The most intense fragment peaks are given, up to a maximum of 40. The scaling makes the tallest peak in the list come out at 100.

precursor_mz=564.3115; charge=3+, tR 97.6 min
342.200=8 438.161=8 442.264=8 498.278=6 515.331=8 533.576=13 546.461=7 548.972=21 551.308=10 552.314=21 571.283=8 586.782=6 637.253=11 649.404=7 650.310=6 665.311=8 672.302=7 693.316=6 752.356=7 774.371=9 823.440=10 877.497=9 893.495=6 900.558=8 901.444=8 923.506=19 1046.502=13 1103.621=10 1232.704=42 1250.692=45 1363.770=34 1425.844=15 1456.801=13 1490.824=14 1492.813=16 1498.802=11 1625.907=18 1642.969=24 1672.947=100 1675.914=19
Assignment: QAQIEVVPSASALIIK, carrying an aluminium ion in place of three protons (+23.958 Da) at an undetermined site (prob. 15%); EIVTNIQRGFIESGK (prob. 10%)
More than one peptide fits the precursor and some of the fragments.
Neutral mass: 1689.913 Da
Assignments, taking the likeliest candidate:
342.200=8(unknown) 438.161=8(unknown) 442.264=8(unknown) 498.278=6(unknown) 515.331=8(unknown) 533.576=13(unknown) 546.461=7(unknown) 548.972=21(unknown) 551.308=10(unknown) 552.314=21(unknown) 571.283=8(unknown) 586.782=6(unknown) 637.253=11(unknown) 649.404=7(unknown) 650.310=6(unknown) 665.311=8(unknown) 672.302=7(unknown) 693.316=6(b6) 752.356=7(unknown) 774.371=9(b7-H2O) 823.440=10(unknown) 877.497=9(unknown) 893.495=6(unknown) 900.558=8(unknown) 901.444=8(unknown) 923.506=19(unknown) 1046.502=13(unknown) 1103.621=10(unknown) 1232.704=42(y12-H2O) 1250.692=45(y12) 1363.770=34(y13) 1425.844=15(unknown) 1456.801=13(unknown) 1490.824=14(unknown) 1492.813=16(unknown) 1498.802=11(unknown) 1625.907=18(unknown) 1642.969=24(unknown) 1672.947=100(unknown) 1675.914=19(unknown)

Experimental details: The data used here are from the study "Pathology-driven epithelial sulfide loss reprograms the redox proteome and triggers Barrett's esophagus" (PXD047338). In terms of species, the sample is from Homo sapiens. Experimental condition: material: esophageal biopsy. Digestion was done with trypsin. Measured on timsTOF Pro 2.